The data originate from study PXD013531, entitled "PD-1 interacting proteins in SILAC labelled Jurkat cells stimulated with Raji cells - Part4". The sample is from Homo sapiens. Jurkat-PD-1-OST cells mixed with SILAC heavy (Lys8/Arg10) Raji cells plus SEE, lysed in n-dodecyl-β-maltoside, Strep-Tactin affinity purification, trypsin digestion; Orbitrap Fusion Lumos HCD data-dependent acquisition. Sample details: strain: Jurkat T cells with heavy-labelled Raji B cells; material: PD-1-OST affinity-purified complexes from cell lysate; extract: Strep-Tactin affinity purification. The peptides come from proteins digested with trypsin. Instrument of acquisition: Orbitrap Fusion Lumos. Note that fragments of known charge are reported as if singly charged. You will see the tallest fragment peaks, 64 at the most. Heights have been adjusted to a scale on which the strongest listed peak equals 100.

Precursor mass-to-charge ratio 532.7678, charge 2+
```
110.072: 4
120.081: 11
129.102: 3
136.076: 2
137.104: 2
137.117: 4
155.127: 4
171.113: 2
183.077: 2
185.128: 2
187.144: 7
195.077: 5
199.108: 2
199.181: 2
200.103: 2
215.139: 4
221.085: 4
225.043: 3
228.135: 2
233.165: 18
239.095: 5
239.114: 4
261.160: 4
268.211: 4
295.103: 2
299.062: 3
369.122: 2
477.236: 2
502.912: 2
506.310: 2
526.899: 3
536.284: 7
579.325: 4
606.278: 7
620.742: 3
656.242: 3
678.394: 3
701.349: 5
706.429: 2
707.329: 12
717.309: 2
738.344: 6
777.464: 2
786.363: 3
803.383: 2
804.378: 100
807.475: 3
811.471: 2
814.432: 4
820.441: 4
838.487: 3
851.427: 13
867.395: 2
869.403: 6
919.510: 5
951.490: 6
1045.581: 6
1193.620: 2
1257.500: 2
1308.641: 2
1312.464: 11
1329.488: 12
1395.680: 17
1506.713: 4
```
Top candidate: FLPTEYER(+10)
ID confidence: high
Runners-up: n/a
PTMs: a heavy SILAC label on R8 | Bond coverage: 5 of 7 | Taxon: Homo sapiens | Stretches of unproven order: F1-L2, Y6-E7
Peak identities:
y1	185.128
y3	477.236
y4	606.278
y5	707.329
y6	804.378
b2	261.160
y6-H2O	786.363
a2	233.165
int(PT-CO)	171.113
int(PT)	199.108
immonium F	120.081
immonium Y	136.076